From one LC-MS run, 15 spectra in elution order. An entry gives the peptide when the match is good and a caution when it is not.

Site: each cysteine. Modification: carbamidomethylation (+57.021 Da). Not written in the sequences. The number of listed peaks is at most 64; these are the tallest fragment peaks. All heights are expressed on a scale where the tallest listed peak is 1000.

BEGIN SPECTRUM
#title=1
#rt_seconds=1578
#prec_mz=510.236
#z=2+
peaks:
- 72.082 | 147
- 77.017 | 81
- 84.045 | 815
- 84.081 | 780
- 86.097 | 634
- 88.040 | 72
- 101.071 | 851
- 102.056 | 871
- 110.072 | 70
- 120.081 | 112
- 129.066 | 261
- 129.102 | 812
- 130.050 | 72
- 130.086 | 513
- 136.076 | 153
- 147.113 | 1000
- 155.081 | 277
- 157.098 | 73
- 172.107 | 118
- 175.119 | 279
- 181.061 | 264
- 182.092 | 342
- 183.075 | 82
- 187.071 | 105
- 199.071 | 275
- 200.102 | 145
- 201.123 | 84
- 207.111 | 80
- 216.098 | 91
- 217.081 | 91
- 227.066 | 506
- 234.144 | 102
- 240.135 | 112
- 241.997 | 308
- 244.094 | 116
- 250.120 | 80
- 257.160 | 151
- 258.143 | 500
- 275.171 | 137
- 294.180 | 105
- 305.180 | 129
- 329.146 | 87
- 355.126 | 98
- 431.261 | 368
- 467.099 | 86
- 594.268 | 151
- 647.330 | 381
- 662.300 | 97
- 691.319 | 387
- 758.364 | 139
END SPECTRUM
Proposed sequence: EDQSEGVQK - 90%
Bonds covered: 4 of 8
Neutral mass: 1018.457 Da
What each peak is:
72.082 → imm(V)
84.045 → imm(E-H2O)
84.081 → imm(K-NH3)
88.040 → imm(D)
101.071 → imm(Q)
102.056 → a1+
129.102 → y1-H2O+
130.086 → y1-NH3+
147.113 → y1+
217.081 → a2+
227.066 → b2-H2O+
257.160 → y2-H2O+
258.143 → y2-NH3+
275.171 → y2+
355.126 → b3-H2O+
431.261 → y4+
647.330 → y6+
758.364 → y7-NH3+

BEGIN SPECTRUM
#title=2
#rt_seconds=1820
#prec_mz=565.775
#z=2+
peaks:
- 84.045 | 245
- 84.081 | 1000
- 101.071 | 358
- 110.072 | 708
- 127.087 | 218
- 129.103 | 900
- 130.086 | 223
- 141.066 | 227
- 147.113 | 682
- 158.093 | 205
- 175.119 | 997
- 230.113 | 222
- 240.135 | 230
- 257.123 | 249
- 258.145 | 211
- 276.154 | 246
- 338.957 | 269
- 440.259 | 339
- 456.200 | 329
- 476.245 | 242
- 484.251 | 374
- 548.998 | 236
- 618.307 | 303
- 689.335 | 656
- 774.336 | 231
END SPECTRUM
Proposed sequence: ANQQAAAEAEK - 85%
Bonds covered: 4 of 10
Neutral mass: 1129.535 Da
What each peak is:
84.045 → imm(E-H2O)
84.081 → imm(K-NH3)
101.071 → imm(Q)
129.103 → y1-H2O+
130.086 → y1-NH3+
147.113 → y1+
158.093 → a2+
258.145 → y2-H2O+
276.154 → y2+
618.307 → y6+
689.335 → y7+

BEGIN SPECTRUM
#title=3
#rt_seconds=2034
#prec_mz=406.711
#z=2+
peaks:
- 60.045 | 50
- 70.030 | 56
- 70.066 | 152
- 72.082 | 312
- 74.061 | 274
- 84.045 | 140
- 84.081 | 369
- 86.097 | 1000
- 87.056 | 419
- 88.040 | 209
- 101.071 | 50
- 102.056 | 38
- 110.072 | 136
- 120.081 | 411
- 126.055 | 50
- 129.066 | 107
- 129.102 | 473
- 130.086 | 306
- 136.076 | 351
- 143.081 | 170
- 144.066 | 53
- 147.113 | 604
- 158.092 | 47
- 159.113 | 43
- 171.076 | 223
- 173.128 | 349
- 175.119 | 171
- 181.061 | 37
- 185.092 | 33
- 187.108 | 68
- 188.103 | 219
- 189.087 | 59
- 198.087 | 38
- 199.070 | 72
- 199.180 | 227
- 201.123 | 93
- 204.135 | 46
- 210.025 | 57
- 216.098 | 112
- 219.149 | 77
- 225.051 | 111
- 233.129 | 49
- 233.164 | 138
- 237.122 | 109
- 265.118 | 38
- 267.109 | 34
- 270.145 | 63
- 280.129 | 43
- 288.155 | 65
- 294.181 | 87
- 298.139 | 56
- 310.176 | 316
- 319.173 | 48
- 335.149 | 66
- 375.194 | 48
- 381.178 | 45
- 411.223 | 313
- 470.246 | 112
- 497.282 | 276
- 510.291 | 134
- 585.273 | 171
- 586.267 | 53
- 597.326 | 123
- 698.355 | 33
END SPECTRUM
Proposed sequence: NTSVTYK - 90%
Bonds covered: 5 of 6
Neutral mass: 811.407 Da
What each peak is:
60.045 → imm(S)
72.082 → imm(V)
74.061 → imm(T)
84.081 → imm(K-NH3)
87.056 → a1+
129.102 → y1-H2O+
130.086 → y1-NH3+
136.076 → imm(Y)
147.113 → y1+
188.103 → a2+
198.087 → b2-H2O+
199.070 → b2-NH3+
216.098 → b2+
270.145 → int. TSV-H2O
288.155 → int. TSV
310.176 → y2+
411.223 → y3+
510.291 → y4+
597.326 → y5+

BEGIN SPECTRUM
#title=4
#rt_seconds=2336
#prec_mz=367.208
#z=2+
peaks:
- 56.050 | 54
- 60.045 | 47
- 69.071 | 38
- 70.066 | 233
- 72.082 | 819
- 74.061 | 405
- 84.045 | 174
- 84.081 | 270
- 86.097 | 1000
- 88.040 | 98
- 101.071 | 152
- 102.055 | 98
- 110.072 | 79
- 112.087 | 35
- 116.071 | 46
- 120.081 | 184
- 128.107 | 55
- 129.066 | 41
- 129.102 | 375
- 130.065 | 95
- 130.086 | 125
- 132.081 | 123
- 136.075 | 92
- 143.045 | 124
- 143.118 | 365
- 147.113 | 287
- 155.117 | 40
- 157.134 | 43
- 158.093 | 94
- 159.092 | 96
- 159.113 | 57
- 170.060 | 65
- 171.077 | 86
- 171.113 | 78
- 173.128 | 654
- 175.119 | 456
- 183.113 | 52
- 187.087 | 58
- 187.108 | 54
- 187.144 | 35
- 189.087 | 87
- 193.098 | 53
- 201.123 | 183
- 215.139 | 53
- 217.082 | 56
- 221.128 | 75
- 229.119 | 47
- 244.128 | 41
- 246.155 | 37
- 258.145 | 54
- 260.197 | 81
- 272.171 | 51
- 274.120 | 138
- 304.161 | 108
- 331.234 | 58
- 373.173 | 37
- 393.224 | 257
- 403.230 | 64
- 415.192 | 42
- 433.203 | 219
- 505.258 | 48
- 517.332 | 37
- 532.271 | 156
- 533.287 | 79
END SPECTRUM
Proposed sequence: not identified
Neutral mass: 732.401 Da

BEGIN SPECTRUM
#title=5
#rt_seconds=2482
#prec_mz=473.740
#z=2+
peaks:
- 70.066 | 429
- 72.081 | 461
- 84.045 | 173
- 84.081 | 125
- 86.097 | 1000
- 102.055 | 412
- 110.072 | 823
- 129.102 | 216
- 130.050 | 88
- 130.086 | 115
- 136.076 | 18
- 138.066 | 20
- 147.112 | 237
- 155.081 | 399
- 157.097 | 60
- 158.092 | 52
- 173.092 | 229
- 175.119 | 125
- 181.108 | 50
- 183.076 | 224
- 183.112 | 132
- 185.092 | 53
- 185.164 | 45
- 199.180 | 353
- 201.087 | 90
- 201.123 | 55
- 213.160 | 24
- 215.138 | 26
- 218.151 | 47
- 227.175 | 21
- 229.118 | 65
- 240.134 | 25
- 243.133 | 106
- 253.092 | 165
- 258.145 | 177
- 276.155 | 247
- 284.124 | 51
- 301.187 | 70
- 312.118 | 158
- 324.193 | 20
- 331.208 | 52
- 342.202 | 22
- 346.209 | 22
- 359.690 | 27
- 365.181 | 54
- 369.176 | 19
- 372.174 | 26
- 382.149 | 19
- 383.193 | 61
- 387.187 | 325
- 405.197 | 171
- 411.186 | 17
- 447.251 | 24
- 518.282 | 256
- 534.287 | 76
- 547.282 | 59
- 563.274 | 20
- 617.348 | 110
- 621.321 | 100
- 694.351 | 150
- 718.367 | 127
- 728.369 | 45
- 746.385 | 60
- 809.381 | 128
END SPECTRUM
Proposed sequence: EAEVIEEK - 98%
Bonds covered: 6 of 7
Neutral mass: 945.465 Da
What each peak is:
72.081 → imm(V)
84.045 → imm(E-H2O)
84.081 → imm(K-NH3)
86.097 → imm(L/I)
102.055 → a1+
129.102 → y1-H2O+
130.086 → y1-NH3+
147.112 → y1+
173.092 → a2+
183.076 → b2-H2O+
185.164 → int. VI-CO
201.087 → b2+
201.123 → int. EV-CO
213.160 → int. VI
215.138 → int. IE-CO
229.118 → int. EV
243.133 → int. IE
258.145 → y2-H2O+
276.155 → y2+
312.118 → b3-H2O+
324.193 → int. EVI-H2O
342.202 → int. EVI
372.174 → int. IEE
387.187 → y3-H2O+
405.197 → y3+
411.186 → b4-H2O+
518.282 → y4+
617.348 → y5+
746.385 → y6+

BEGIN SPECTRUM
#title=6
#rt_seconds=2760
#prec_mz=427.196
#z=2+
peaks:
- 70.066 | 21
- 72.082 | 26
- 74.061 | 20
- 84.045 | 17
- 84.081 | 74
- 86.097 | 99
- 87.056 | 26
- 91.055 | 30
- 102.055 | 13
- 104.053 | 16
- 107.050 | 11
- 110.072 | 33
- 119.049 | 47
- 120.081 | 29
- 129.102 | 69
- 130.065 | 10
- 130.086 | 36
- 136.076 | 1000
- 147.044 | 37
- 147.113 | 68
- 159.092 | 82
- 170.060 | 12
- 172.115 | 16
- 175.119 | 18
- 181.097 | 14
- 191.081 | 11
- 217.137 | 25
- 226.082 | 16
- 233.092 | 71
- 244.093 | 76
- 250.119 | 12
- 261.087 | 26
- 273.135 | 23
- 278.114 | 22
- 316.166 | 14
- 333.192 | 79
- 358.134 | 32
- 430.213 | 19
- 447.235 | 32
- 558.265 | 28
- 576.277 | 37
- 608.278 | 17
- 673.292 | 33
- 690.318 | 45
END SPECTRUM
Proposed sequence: no peptide assigned
Neutral mass: 852.377 Da

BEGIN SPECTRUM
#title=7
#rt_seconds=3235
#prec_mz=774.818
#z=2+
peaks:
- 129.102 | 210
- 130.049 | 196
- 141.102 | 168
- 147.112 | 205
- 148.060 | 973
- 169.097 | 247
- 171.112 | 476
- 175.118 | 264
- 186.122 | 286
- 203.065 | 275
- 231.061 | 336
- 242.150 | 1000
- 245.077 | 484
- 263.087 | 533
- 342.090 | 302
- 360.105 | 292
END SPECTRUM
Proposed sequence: VAALNSAADNDEDDE - 40% or VAAINSAADNDEDDE - 35%
The sequence fits with Ile and with Leu.
Neutral mass: 1547.621 Da
What each peak is (first sequence):
130.049 → y1-H2O+
148.060 → y1+
171.112 → b2+
203.065 → int. DD-CO
231.061 → int. DD
242.150 → b3+
245.077 → y2-H2O+
263.087 → y2+
360.105 → y3-H2O+

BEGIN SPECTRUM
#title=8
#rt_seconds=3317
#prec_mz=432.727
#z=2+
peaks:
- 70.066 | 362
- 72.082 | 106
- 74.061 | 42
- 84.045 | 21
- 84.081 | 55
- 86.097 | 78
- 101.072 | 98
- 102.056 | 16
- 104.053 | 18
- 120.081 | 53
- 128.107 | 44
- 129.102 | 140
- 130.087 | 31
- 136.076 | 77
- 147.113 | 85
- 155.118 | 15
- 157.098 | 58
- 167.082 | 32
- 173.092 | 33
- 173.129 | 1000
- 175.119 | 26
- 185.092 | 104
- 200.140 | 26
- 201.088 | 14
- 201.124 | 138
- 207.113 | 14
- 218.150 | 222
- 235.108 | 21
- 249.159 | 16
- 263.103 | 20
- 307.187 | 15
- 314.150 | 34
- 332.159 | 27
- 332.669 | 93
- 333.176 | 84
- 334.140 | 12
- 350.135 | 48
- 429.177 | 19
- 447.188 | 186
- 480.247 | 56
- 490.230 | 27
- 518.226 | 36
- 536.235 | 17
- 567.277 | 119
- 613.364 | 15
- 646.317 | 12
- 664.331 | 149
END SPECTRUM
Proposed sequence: TVPSFDAK - 98%
Bonds covered: 6 of 7
Neutral mass: 863.439 Da
What each peak is:
70.066 → imm(P)
72.082 → imm(V)
74.061 → a1+
84.081 → imm(K-NH3)
120.081 → imm(F)
129.102 → y1-H2O+
130.087 → y1-NH3+
147.113 → y1+
157.098 → int. PS-CO
167.082 → int. PS-H2O
173.129 → a2+
185.092 → int. PS
200.140 → y2-H2O+
201.124 → b2+
207.113 → int. SF-CO
218.150 → y2+
235.108 → int. SF
263.103 → int. FD
314.150 → int. PSF-H2O
332.159 → int. PSF
332.669 → y6++
333.176 → y3+
334.140 → int. FDA
350.135 → int. SFD
447.188 → int. PSFD
480.247 → y4+
518.226 → int. PSFDA
567.277 → y5+
646.317 → y6-H2O+
664.331 → y6+

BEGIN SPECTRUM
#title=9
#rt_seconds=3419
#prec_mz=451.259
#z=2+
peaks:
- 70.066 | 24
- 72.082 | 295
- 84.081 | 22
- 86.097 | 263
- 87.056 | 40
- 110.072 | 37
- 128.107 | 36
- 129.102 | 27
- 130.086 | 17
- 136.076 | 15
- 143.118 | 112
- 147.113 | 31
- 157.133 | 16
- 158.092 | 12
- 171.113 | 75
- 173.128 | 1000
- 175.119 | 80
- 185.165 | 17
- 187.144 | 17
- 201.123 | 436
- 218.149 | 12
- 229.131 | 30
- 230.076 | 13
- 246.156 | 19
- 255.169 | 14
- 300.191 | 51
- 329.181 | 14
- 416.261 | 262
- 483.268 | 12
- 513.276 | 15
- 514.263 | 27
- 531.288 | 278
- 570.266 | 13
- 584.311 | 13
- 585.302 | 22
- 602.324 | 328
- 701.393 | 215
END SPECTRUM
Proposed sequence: SIIGDQLR - 55%
Neutral mass: 900.503 Da
What each peak is:
86.097 → imm(L/I)
143.118 → int. IG-CO
158.092 → y1-NH3+
171.113 → int. IG
173.128 → a2+
175.119 → y1+
201.123 → b2+
416.261 → y3+
513.276 → y4-H2O+
514.263 → y4-NH3+
531.288 → y4+
701.393 → y6+

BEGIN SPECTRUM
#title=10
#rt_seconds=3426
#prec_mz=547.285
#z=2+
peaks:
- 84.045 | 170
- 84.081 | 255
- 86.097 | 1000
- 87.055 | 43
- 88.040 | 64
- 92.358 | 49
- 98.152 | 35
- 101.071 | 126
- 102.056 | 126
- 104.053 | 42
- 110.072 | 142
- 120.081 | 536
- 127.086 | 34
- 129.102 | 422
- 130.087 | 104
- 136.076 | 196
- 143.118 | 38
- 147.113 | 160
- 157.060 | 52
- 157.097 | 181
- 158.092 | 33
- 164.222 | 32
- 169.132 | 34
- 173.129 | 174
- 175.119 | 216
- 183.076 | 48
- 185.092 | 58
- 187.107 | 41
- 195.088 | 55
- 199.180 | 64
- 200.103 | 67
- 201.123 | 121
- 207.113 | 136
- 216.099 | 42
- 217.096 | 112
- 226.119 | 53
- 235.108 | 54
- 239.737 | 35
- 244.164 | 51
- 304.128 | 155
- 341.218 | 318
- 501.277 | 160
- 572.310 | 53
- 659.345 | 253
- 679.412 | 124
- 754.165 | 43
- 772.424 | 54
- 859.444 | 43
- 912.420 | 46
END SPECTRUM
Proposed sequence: FSSISAPTQR - 95%
Bonds covered: 6 of 9
Neutral mass: 1092.555 Da
What each peak is:
84.045 → imm(Q-NH3)
86.097 → imm(L/I)
101.071 → imm(Q)
120.081 → imm(F)
158.092 → y1-NH3+
173.129 → int. SI-CO
175.119 → y1+
201.123 → int. SI
207.113 → a2+
217.096 → b2-H2O+
235.108 → b2+
304.128 → b3-H2O+
501.277 → y4+
572.310 → y5+
659.345 → y6+
772.424 → y7+

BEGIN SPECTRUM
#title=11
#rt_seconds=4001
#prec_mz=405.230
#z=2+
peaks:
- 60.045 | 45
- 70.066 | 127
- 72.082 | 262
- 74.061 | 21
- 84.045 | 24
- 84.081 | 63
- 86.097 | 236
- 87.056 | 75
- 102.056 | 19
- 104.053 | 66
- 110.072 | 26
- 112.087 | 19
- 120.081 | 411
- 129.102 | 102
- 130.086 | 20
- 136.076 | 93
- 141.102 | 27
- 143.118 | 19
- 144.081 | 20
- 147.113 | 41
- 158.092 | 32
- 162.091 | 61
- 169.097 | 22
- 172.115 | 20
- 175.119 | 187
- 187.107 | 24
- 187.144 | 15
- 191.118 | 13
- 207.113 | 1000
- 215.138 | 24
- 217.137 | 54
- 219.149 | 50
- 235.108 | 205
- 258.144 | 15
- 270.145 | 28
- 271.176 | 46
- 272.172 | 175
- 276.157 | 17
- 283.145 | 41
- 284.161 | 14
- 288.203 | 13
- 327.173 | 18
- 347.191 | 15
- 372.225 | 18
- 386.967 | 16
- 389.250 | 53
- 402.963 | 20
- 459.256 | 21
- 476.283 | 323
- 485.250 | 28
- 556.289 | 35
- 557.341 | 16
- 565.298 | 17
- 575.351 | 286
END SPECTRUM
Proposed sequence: SFVSTLR - 90%
Bonds covered: 5 of 6
Neutral mass: 808.445 Da
What each peak is:
60.045 → a1+
72.082 → imm(V)
74.061 → imm(T)
86.097 → imm(L/I)
112.087 → imm(R-NH3)
120.081 → imm(F)
158.092 → y1-NH3+
169.097 → int. VS-H2O
175.119 → y1+
187.107 → int. VS
187.144 → int. TL-CO
207.113 → a2+
215.138 → int. TL
235.108 → b2+
271.176 → y2-NH3+
288.203 → y2+
372.225 → y3-NH3+
389.250 → y3+
459.256 → y4-NH3+
476.283 → y4+
557.341 → y5-H2O+
575.351 → y5+

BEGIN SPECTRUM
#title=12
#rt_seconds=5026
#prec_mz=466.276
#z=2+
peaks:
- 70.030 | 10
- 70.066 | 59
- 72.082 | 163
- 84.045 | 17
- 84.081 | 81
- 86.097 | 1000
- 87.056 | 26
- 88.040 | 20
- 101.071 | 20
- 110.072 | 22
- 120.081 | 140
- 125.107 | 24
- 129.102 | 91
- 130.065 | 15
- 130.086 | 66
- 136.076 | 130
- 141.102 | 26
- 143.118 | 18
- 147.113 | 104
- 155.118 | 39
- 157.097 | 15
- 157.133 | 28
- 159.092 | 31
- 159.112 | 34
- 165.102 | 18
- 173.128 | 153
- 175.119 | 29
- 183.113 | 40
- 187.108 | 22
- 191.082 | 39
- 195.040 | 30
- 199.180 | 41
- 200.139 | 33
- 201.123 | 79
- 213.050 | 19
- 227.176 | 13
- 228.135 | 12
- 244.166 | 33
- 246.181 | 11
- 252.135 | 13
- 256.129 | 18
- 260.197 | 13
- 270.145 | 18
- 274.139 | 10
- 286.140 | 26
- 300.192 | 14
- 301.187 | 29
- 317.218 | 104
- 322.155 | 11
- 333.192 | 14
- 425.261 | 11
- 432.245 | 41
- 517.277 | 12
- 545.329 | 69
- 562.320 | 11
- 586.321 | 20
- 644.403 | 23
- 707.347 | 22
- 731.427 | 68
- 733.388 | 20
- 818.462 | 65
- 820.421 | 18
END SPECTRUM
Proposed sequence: LSGSVDLIK - 25% or LSQLETLK - 20%
Different peptides fit this precursor.
Neutral mass: 930.537 Da
What each peak is (first sequence):
72.082 → imm(V)
84.081 → imm(K-NH3)
86.097 → imm(L/I)
88.040 → imm(D)
129.102 → y1-H2O+
130.086 → y1-NH3+
147.113 → y1+
159.112 → int. SV-CO
173.128 → a2+
183.113 → b2-H2O+
187.108 → int. SV
199.180 → int. LI-CO
201.123 → b2+
227.176 → int. LI
260.197 → y2+
731.427 → y7+
818.462 → y8+
Apparently also in the isolation window: LSFGLDGPK, 2+, precursor 467.26. Ions: y2+ 244.166, y3+ 301.187, y6+ 586.321, y7+ 733.388, y8+ 820.421

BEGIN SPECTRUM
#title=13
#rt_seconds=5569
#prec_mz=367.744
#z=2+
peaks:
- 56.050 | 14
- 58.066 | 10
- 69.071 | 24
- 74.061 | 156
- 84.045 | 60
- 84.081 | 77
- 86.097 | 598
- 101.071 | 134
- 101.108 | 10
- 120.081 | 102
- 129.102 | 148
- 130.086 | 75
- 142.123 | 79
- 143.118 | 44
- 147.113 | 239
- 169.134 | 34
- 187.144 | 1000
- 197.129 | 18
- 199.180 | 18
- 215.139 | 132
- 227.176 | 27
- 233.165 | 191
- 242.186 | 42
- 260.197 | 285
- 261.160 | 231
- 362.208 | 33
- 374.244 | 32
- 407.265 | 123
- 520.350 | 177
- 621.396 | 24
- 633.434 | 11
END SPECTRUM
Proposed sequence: no peptide assigned
Neutral mass: 733.473 Da

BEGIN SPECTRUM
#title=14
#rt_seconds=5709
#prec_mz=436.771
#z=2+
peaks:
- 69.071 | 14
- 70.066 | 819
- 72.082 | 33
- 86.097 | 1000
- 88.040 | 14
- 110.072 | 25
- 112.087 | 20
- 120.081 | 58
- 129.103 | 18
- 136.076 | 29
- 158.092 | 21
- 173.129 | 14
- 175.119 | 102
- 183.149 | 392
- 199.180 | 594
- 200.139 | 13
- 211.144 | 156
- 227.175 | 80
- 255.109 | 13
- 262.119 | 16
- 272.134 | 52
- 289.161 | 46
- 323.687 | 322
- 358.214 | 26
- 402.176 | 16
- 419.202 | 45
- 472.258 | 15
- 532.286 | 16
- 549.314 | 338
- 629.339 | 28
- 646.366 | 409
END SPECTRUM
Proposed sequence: LIPLFNR - 60%
Neutral mass: 871.527 Da
What each peak is:
70.066 → imm(P)
86.097 → imm(L/I)
112.087 → imm(R-NH3)
120.081 → imm(F)
158.092 → y1-NH3+
175.119 → y1+
183.149 → int. IP-CO
199.180 → a2+
211.144 → int. IP
227.175 → b2+
262.119 → int. FN
272.134 → y2-NH3+
289.161 → y2+
323.687 → y5++
358.214 → int. PLF
419.202 → y3-NH3+
472.258 → int. PLFN
532.286 → y4-NH3+
549.314 → y4+
629.339 → y5-NH3+
646.366 → y5+

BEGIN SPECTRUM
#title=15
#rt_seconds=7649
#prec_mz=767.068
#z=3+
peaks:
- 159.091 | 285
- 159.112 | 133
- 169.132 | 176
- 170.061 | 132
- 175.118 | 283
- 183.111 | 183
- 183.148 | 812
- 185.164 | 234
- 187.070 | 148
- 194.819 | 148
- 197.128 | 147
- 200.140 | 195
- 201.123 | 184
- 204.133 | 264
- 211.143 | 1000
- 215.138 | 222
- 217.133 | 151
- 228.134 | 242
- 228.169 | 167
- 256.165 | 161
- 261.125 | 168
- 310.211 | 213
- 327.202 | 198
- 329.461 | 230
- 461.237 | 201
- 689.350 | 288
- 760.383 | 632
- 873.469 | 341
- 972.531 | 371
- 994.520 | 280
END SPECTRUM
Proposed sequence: LDDGSVVNMSVPIVLAIDDAQK - 60%
Neutral mass: 2298.182 Da
What each peak is:
201.123 → a2+
310.211 → int. VPI
461.237 → y4+
689.350 → y6+
760.383 → y7+
873.469 → y8+
972.531 → y9+

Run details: The sample is from Glycine max. Sample details: material: leaf; setting: growth chamber, vermiculite; time: 28 days after planting. Protease used: trypsin. Measured on Q Exactive HF.